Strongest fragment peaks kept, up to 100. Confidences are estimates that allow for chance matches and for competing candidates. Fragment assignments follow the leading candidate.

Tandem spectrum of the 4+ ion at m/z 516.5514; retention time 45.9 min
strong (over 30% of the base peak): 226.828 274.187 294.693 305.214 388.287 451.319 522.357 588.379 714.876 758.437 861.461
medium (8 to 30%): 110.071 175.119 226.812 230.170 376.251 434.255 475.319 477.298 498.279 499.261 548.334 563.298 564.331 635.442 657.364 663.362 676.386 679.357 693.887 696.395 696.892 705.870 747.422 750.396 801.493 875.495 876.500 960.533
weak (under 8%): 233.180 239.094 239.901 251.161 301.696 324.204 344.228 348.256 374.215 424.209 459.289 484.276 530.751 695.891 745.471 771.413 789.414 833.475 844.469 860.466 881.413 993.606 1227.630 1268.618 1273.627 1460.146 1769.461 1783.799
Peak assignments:
305.214: intact tag
348.256: a_1
376.251: b_1
451.319: y_1
459.289: b_2-18
477.298: b_2
522.357: y_2
564.331: b_3
635.442: y_3
657.364: b_7^2+
663.362: int. DK[+304.2071]D
679.357: b_4
705.870: b_8-18^2+
714.876: b_8^2+
750.396: int. DSDK[+304.2071]
771.413: b_9^2+
844.469: y_10^2+
881.413: b_6
Match: [+304.2071]-ATSDSDK[+304.2071]DLAK[+304.2071] (very strong, 99%)
Mods: a TMTpro tag on the N-terminus, a TMTpro tag on K7 and a TMTpro tag on K11
Molecular formula: C70[13C]21H154N16[15N]6O30
Calculated mass: 2062.1728 Da
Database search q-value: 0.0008
From protein: CcpA protein (ccpA, Q6MPF1)
Location: 35-45
Organism: Bdellovibrio bacteriovorus
Stretches of unproven order: S5-D6
Probable co-eluting peptide: [+304.2071]-EEIANVHK[+304.2071] (3+, m/z 516.64): b_2 563.298, y_2 588.379, b_3 676.386, b_4 747.422, y_4 801.493, b_5 861.461, b_6 960.533

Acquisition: The sample was obtained from Bdellovibrio bacteriovorus HD100. The sample: strain: HD100 and K-12 MG1655; material: cell pellet; genotype: wild type; medium: Ca/HEPES buffer. Digestion was done with trypsin. Run on Orbitrap Fusion Lumos.